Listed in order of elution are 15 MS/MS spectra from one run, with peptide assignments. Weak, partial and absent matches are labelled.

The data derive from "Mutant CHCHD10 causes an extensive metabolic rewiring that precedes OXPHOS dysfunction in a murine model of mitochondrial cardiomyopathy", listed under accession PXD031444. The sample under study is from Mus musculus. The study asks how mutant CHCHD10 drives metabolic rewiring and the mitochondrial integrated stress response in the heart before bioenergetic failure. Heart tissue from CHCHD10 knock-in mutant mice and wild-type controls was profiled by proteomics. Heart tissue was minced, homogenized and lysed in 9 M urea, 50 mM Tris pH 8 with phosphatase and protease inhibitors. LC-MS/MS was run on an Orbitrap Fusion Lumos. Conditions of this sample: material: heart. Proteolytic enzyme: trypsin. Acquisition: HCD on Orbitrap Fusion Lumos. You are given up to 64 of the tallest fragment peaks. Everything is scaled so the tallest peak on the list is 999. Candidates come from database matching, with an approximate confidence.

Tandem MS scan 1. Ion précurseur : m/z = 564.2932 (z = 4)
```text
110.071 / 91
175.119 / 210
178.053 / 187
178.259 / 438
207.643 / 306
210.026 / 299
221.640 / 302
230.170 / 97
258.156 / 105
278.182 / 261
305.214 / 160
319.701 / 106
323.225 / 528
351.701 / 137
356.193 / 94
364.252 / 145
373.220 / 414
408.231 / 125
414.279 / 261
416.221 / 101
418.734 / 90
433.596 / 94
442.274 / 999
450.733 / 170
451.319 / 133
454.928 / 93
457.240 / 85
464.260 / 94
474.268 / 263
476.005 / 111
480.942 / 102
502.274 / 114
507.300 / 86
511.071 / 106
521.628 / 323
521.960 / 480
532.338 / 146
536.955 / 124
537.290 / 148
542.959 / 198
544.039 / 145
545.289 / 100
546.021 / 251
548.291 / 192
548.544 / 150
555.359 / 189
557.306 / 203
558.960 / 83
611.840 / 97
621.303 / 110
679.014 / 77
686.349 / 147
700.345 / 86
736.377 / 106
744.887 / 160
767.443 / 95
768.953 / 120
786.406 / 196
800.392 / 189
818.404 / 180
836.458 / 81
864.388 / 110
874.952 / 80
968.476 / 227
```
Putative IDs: no reliable match

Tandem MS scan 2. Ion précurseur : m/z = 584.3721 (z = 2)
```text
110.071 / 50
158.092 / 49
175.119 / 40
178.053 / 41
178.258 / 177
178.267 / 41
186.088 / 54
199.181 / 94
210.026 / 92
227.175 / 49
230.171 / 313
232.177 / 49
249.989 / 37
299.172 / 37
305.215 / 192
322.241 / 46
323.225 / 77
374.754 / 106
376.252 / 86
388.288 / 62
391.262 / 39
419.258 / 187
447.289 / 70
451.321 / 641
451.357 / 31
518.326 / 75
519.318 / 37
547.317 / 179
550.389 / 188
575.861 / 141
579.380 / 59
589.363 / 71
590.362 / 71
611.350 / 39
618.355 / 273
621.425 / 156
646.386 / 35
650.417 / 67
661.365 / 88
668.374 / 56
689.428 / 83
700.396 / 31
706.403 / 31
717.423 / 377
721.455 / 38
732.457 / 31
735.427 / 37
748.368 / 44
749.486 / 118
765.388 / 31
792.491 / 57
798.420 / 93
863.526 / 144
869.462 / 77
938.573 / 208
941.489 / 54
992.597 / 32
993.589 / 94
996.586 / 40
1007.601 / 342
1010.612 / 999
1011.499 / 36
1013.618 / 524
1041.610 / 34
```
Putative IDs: no reliable match

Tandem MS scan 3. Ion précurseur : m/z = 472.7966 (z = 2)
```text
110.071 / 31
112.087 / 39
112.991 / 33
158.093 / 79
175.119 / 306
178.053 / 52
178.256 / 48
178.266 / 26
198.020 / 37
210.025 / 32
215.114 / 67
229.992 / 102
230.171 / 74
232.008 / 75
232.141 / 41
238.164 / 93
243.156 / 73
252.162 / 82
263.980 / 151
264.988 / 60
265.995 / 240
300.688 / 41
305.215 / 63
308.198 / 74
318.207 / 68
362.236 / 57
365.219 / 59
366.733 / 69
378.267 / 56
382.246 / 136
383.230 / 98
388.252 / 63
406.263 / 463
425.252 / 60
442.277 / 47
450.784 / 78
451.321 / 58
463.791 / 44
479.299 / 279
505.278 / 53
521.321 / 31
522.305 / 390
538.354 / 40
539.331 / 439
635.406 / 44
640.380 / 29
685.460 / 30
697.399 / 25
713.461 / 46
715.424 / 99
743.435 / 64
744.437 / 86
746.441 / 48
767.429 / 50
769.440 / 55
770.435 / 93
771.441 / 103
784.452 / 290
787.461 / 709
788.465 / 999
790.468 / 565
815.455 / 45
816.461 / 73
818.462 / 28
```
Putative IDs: no confident match

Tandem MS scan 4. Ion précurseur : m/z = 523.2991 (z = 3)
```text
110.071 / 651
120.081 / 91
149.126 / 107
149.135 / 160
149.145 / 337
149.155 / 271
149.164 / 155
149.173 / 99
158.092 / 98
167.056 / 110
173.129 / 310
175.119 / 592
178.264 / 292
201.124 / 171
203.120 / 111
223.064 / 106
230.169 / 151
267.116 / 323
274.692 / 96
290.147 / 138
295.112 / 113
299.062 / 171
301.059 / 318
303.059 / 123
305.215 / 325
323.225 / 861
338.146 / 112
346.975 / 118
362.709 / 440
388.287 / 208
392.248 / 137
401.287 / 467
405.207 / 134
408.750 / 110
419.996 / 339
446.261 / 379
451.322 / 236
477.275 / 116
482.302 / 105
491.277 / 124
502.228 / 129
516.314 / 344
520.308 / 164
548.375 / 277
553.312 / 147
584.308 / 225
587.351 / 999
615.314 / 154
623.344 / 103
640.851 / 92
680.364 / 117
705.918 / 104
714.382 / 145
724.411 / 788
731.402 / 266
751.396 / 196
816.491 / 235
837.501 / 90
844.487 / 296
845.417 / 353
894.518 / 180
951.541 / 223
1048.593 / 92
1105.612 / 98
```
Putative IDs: no peptide assigned

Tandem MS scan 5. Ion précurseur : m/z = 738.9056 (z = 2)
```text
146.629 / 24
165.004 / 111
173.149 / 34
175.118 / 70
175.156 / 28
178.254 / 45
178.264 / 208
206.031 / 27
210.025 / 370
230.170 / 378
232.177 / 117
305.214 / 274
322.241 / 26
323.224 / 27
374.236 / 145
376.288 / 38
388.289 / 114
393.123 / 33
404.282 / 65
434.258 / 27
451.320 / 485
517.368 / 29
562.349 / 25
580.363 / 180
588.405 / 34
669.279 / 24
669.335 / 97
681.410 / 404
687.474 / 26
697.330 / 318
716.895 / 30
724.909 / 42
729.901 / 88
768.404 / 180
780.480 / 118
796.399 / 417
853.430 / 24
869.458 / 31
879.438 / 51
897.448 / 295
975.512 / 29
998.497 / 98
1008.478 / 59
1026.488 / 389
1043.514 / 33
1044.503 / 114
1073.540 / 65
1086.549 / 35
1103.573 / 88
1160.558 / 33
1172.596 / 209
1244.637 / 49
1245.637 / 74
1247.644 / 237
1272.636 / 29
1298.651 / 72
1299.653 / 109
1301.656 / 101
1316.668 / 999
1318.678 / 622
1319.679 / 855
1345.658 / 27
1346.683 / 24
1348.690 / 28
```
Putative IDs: none found

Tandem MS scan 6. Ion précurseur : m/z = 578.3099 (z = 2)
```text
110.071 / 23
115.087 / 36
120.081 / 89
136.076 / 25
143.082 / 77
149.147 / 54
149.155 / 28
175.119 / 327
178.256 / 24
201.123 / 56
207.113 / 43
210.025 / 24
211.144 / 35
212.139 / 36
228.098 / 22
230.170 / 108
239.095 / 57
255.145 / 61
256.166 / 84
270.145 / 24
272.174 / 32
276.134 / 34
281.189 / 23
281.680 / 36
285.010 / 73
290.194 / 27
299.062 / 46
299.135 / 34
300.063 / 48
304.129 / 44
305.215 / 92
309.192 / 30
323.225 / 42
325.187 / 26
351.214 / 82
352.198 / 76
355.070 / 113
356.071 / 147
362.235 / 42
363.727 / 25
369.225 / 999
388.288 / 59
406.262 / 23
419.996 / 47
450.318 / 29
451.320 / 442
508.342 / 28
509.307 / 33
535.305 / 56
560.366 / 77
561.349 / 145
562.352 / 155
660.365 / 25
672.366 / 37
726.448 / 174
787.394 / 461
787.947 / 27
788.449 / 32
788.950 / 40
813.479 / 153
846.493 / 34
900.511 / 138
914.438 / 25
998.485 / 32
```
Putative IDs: {"(tmtpro)-GFYDPPR": 0.80, "another sequence or form": 0.20}
Fragment annotation:
120.081: immonium F
136.076: immonium Y
175.119: y(1)
255.145: y(2)-NH3
272.174: y(2)
305.215: intact tag
351.214: y(3)-H2O
352.198: y(3)-NH3
362.235: b(1)
369.225: y(3)
509.307: b(2)
672.366: b(3)
787.394: b(4)

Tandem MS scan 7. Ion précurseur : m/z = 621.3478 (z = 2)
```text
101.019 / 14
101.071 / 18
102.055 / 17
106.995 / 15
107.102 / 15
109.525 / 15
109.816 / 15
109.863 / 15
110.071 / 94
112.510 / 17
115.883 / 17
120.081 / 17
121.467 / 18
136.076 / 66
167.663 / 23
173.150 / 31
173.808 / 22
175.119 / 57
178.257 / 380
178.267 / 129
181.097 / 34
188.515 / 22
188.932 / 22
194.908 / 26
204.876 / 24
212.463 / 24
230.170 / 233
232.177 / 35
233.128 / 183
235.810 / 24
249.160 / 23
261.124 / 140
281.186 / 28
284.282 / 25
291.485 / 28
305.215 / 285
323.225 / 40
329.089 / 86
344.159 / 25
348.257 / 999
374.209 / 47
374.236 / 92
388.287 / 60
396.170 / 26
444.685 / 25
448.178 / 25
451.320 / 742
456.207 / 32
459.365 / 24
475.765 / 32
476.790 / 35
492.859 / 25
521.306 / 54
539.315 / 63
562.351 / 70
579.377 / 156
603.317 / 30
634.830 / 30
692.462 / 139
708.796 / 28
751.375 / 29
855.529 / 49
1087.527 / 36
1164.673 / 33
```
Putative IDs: unknown

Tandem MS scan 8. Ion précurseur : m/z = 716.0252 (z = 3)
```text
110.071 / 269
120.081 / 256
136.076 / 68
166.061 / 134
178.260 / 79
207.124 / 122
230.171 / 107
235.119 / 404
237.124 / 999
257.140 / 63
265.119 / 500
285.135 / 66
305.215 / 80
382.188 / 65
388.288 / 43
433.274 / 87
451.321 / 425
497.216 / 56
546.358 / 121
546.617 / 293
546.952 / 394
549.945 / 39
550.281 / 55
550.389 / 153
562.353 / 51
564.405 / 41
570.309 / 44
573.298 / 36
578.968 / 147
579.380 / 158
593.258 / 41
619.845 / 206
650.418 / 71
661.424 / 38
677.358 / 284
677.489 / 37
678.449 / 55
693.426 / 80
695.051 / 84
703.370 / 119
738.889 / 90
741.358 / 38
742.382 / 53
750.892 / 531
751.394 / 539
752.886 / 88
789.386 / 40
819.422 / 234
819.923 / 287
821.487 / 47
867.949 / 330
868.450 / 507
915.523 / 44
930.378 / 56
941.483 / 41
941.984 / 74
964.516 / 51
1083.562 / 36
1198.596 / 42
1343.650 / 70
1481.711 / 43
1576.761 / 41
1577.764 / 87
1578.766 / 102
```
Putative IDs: {"(tmtpro)-QEEQM(ox)ETEQQNK(tmtpro)": 0.30, "(tmtpro)-QEEQM(ox)ETEQNQK(tmtpro)": 0.15, "another sequence or form": 0.55}
Two adjacent residues could be the other way round.
Fragment annotation, taking the likeliest candidate:
305.215: intact tag
433.274: b(1)
451.321: y(1)
693.426: y(3)
819.422: b(4)
821.487: y(4)

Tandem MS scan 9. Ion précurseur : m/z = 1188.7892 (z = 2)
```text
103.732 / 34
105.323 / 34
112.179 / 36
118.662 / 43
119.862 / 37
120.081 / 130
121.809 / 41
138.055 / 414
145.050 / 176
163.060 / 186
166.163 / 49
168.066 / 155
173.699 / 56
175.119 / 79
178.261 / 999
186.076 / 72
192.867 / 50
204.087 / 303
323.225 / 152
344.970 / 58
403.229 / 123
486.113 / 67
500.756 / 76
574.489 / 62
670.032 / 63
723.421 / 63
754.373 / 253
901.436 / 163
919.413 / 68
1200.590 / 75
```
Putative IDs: none found

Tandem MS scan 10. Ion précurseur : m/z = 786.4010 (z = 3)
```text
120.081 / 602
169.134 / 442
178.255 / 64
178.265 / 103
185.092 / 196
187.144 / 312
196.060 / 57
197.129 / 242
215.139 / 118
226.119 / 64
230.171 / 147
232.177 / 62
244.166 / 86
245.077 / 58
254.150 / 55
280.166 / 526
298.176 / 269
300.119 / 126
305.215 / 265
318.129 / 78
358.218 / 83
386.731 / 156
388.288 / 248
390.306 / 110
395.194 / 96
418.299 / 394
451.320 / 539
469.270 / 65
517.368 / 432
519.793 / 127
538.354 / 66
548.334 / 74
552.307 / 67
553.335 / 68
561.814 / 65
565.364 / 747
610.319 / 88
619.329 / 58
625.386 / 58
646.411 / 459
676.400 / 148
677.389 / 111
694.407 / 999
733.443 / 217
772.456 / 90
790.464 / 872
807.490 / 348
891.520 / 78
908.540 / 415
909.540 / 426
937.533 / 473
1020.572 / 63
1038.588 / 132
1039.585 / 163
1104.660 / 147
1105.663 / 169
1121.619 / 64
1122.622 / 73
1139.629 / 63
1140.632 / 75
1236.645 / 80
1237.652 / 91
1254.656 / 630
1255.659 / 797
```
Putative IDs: no reliable match
Several fragments fit a peptide of similar m/z: (tmtpro)-LVESGFTTDPVTIENK(tmtpro), 3+, precursor 786.78. Ions: y(1) 451.320, b(2) 517.368, y(2) 565.364, b(3) 646.411, y(3) 694.407, b(4) 733.443, b(5) 790.464, y(4) 807.490, y(5) 908.540, b(6) 937.533, y(7) 1104.660, b(8) 1139.629, b(9) 1254.656

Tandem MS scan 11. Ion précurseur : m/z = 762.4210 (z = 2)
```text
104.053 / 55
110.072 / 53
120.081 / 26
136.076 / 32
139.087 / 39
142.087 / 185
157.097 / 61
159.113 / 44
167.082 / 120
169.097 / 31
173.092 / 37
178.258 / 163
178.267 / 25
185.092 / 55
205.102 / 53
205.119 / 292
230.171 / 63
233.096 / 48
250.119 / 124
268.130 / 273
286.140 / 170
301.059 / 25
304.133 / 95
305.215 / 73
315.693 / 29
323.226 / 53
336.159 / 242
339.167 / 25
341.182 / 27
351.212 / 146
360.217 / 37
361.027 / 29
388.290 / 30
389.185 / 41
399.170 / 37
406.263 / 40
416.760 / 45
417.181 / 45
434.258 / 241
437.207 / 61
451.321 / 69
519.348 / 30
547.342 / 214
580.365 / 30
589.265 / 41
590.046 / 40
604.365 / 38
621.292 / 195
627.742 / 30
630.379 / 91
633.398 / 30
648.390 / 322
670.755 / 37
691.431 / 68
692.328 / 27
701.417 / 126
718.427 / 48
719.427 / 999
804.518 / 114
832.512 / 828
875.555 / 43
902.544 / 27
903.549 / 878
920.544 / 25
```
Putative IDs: unknown

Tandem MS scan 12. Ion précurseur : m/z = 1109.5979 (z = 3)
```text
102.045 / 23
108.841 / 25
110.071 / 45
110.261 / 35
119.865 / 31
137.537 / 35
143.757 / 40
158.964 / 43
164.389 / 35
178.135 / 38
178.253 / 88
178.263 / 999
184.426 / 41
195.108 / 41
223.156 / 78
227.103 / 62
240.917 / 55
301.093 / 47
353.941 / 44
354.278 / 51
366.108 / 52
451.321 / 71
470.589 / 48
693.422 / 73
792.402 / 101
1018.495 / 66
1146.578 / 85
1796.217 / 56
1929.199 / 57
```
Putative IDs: none found

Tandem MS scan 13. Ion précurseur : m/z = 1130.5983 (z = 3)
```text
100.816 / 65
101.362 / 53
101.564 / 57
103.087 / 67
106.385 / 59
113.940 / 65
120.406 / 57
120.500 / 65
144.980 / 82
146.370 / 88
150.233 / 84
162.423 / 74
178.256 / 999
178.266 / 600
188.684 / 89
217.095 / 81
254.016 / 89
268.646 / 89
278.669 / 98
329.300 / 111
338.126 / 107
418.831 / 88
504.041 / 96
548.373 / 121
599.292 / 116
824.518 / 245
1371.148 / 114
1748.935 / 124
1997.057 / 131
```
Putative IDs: no peptide assigned

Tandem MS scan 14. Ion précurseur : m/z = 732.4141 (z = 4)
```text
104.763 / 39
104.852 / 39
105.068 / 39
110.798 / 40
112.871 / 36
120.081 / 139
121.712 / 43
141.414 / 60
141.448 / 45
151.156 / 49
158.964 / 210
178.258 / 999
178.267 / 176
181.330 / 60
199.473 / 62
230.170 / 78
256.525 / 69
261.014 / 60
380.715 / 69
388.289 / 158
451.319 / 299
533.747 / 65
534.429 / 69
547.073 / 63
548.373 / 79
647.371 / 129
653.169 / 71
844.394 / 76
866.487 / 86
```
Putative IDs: not identified

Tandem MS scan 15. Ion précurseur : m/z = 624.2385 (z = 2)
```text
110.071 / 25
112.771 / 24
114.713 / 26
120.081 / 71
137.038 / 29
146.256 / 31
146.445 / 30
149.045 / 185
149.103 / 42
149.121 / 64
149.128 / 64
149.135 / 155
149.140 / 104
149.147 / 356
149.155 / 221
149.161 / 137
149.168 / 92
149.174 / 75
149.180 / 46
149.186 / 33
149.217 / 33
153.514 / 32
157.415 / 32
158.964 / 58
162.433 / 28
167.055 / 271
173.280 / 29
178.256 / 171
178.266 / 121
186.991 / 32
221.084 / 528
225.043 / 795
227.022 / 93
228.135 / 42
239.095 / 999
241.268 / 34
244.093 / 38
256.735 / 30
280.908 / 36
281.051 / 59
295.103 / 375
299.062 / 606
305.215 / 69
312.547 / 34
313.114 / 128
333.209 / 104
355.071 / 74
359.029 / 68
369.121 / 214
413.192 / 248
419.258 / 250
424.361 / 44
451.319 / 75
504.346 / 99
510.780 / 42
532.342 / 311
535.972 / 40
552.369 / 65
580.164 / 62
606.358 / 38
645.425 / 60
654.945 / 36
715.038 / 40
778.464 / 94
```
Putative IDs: unknown